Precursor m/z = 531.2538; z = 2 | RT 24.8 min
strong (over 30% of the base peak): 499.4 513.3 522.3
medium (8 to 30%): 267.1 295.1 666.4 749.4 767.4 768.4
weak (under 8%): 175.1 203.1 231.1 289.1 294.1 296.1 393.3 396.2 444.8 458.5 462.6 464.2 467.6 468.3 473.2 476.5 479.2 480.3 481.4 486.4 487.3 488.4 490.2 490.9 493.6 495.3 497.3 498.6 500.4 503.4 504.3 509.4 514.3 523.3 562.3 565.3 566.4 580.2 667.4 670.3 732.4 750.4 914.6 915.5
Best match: M[Oxidation]FTTTAVM[Oxidation]K
ID confidence: confident
Alternative assignments: none
Chemical formula: C45H76N10O15S2 | Calculated monoisotopic mass: 1060.4933 Da | Cleavages seen: 7 of 8 | From protein: Cell surface protein putative penicillin-binding protein cwp20 (cwp20, Q18BY9) | Residues: 120-128 | Observed mass: 1060.493 Da | Residues the ladder does not order: M1-F2
Annotation: {"prec-H2O++": 522.3, "y7": 767.4, "y6": 666.4, "b2": 295.1, "a2": 267.1, "y7-H2O": 749.4, "b7": 768.4, "y5": 565.3, "b3": 396.2, "y2": 294.1, "y4": 464.2, "y6 13C": 667.4, "b8": 915.5, "b4-H2O": 479.2, "y3": 393.3, "b4": 497.3, "y5 13C": 566.4}

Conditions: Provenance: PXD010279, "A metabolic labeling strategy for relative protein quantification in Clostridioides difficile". The biological material was derived from Clostridioides difficile 630. Recorded for this sample: strain: 630Δerm; material: cells; extract: cytosolic protein fraction; medium: brain heart infusion (BHI) complex medium; time: late exponential phase; internal standard: 15N-labelled cells grown on 15N-CDCM. Digestion of the proteins employed trypsin. Data were collected with CID fragmentation on LTQ Orbitrap Velos. Expect fragment mass errors of up to 0.5 m/z.